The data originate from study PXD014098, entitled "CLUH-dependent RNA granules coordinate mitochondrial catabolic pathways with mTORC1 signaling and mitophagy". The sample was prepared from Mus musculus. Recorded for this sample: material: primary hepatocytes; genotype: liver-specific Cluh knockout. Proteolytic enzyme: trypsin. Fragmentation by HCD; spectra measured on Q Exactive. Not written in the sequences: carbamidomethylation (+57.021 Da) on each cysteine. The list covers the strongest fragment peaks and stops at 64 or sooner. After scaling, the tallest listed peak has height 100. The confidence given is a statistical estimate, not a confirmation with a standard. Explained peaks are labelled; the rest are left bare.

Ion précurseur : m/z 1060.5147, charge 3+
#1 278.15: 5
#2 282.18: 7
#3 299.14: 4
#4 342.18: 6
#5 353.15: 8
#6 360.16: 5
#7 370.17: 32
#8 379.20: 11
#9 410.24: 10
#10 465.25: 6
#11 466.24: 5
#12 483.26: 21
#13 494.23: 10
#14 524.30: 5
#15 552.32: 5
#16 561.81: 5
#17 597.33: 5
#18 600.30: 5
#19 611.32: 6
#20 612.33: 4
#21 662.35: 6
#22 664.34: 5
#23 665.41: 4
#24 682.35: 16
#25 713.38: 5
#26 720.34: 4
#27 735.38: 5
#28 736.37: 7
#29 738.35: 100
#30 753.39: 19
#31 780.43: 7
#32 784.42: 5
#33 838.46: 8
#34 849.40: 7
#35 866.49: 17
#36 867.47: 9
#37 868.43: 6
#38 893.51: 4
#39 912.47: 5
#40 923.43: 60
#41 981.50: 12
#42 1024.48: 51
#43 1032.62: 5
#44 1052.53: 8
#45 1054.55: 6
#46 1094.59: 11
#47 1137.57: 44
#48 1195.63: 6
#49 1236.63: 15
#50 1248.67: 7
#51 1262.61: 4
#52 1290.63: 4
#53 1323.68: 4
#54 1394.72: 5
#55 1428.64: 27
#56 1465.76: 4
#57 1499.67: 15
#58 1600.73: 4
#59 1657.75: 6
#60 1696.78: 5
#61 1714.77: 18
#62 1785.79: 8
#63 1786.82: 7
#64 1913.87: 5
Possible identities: no confident match
Observed mass: 3178.522 Da